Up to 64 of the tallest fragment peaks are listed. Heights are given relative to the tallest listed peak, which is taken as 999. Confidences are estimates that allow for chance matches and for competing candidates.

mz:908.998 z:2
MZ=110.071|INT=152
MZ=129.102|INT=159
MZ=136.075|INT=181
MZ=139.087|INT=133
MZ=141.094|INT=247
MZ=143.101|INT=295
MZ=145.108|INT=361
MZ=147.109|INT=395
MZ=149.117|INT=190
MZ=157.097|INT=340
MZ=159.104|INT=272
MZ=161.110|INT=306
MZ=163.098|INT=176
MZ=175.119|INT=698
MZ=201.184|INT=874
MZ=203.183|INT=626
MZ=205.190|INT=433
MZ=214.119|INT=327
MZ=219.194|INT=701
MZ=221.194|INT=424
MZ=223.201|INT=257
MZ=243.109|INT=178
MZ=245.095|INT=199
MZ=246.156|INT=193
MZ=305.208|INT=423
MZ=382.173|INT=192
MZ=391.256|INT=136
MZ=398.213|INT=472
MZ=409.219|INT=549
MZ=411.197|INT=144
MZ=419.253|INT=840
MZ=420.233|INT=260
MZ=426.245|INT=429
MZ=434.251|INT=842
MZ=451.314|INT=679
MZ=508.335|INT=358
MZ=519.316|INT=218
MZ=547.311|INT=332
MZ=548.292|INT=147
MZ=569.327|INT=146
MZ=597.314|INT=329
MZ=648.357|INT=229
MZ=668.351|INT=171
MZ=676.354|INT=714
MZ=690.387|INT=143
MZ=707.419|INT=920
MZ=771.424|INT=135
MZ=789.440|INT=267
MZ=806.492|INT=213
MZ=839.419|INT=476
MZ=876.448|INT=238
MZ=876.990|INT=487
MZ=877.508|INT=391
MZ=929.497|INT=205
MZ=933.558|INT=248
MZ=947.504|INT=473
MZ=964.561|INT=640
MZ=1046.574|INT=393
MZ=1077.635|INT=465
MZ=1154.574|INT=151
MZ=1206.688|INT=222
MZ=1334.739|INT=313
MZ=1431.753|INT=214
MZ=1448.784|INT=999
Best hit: [iTRAQ8plex]-NQEISAVPALPM[Oxidation]AR, 0.99
Mods: an iTRAQ 8-plex tag on the N-terminus and oxidation on M12 | Calculated mass: 1815.9820 Da | Bonds covered: 8 of 13 | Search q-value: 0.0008 | Protein match: Dynein heavy chain, cytoplasmic (DHC1, B7GDZ2) | Residues: 737-750
Annotation:
ion	m/z
y1 +R	175.12
y2 +A	246.16
y7	771.42
b1 +[iTRAQ8plex]-N	419.25
b2 +Q	547.31
b3 +E	676.35
b4 +I	789.44
b6 +SA	947.50
b7 +V	1046.57
y4-CH4SO	426.25
y7-CH4SO	707.42
y11-CH4SO	1077.64
y13-CH4SO	1334.74
b6-H2O	929.50
a1	391.26
a2	519.32
a3	648.36
p-CH4SO++	876.99

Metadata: The specimen is from Phaeodactylum tricornutum. The sample: material: cells. Proteins were subjected to digestion with trypsin. The instrument used was LTQ Orbitrap Velos.